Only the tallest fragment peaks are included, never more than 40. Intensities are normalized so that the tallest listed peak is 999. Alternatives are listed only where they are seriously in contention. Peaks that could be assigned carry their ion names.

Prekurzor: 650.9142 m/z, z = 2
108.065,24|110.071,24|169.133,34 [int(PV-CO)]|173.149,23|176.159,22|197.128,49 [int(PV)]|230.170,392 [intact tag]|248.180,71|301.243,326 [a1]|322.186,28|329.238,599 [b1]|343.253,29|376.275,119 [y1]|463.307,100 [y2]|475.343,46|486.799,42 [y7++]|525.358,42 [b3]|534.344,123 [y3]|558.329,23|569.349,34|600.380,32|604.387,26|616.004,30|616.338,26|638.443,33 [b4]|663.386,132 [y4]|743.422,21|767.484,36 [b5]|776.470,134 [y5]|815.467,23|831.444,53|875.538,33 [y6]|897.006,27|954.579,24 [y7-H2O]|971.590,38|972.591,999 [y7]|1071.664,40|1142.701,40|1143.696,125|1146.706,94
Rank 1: [TMT6plex]-VPVIEASK[TMT6plex] [secure, 99%]
PTMs: a TMT 6/10/11-plex tag on the N-terminus and a TMT 6/10/11-plex tag on K8
Molecular formula: C54[13C]8H107N11[15N]2O16
Mass error: -2.3 ppm
Explained intensity: 78%
Cleavages seen: 7 of 7
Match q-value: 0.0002
From protein: UDP-glucose-glycoprotein glucosyltransferase-like protein (CTHT_0048990, G0SB58)
Position in protein: 686-693
Stretches of unproven order: none

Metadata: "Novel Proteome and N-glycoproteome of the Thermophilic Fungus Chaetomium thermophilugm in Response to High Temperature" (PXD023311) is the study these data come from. In terms of species, the sample is from Thermochaetoides thermophila. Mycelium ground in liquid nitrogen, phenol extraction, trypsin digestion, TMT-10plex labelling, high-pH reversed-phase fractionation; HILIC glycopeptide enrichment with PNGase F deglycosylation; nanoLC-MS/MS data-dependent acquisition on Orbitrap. Sample details: strain: CGMCC 3.17990; material: mycelium; medium: CCM medium; time: 3 days growth; temperature: 30, 50 and 55 °C mixed in one TMT set; fraction: 10. Peptides were generated by digestion with trypsin. Spectra from Q Exactive Plus, fragmentation method HCD.